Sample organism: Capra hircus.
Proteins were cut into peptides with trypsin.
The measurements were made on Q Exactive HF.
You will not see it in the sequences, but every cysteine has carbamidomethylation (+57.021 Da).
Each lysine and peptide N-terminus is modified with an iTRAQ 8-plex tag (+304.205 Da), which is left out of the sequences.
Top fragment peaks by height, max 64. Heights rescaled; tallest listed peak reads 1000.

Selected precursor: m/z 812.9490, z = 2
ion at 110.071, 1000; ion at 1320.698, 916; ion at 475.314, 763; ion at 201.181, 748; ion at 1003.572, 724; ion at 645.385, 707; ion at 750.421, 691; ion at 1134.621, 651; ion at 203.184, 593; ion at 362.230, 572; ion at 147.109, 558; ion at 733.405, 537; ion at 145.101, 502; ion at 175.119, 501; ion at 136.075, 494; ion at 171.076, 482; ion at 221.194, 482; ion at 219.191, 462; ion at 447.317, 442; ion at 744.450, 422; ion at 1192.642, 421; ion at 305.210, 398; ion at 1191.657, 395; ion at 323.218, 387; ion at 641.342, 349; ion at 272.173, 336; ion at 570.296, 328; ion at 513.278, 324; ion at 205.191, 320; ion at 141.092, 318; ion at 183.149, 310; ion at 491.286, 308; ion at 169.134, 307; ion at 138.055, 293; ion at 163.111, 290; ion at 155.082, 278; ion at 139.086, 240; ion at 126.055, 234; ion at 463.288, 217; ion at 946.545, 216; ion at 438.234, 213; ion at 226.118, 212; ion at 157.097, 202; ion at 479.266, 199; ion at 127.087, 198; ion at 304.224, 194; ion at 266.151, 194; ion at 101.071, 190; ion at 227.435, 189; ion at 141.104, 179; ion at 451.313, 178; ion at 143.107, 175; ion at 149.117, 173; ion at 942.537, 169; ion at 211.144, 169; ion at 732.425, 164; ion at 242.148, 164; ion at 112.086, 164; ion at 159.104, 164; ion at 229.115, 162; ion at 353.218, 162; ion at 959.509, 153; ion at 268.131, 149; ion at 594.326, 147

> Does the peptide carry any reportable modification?
No modifications to list.

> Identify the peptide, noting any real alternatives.
WMGPVPPAVNPR (confident)

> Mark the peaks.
{"immonium R-NH3": 112.086, "y1": 175.119, "y2": 272.173, "cleaved tag": 305.210, "b1": 491.286, "y7-NH3": 733.405, "y7": 750.421, "y9": 946.545, "y10": 1003.572, "y11": 1134.621}